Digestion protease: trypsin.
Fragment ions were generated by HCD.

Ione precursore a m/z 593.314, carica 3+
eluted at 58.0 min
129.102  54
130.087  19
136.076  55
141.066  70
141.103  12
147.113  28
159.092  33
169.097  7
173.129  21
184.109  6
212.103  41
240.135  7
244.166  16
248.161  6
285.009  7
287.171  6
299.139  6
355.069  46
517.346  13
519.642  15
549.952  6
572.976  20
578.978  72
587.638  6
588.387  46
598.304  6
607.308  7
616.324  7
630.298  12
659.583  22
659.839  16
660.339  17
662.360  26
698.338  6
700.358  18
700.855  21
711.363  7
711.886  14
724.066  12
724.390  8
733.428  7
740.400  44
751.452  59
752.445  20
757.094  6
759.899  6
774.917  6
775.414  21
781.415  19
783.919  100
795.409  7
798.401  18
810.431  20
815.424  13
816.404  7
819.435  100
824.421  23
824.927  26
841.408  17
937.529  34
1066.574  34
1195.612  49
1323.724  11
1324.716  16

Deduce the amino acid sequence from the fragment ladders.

The neutral mass calculated from the precursor m/z 593.314 and charge 3+ is 1776.920 Da.

y series, C-terminal end first, starting from the mass of water plus a proton (19.018):
y1 147.113: +128.095 = K
y2 248.161: +101.048 = T
y4 517.346: +269.185 = a gap consistent with L/I + R
y5 588.387: +71.041 = A
y6 751.452: +163.065 = Y
y7 937.529: +186.077 = W
y8 1066.574: +129.045 = E
y9 1195.612: +129.038 = E
y10 1323.724: +128.112 = K
What is left from the last y ion to MH+: 454.20 = an open gap

Start at 1.007 (a proton) and follow the b series from the N-terminus:
b1 141.066: +140.059 = P with the terminal +43.01
b2 212.103: +71.037 = A
b3 299.139: +87.036 = S
b 841.408: +542.269 = an open gap

The complement of y 1323.724 lies 156.07 from b 299.139: a gap consistent with G + V

The steps fix [+43.0058]-PAS[156.07]KEEWYA[269.185]TK, where a mass stands for residues that they leave open.

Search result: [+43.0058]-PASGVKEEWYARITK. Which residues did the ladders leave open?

156.07 = GV (calculated 156.090)
269.185 = RI (calculated 269.185)
Whole peptide: calculated 1776.916 Da, measured 1776.920.

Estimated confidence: high
What each peak is: 147.113 y1 | 248.161 y2 | 517.346 y4 | 588.387 y5 | 751.452 y6 | 937.529 y7 | 1066.574 y8 | 1195.612 y9 | 598.304 y9++ | 1323.724 y10 | 662.360 y10++ | 711.886 y11++ | 740.400 y12++ | 783.919 y13++ | 819.435 y14++ | 141.066 b1 | 212.103 b2 | 299.139 b3 | 841.408 b8 | 816.404 b14++ | 129.102 y1-H2O | 130.087 y1-NH3 | 733.428 y6-H2O | 774.917 y13-H2O++ | 775.414 y13-NH3++ | 810.431 y14-H2O++ | 184.109 a2 | 587.638 precursor-NH3+++ | 136.076 Y immonium | 159.092 W immonium | 1324.716 y10 isotope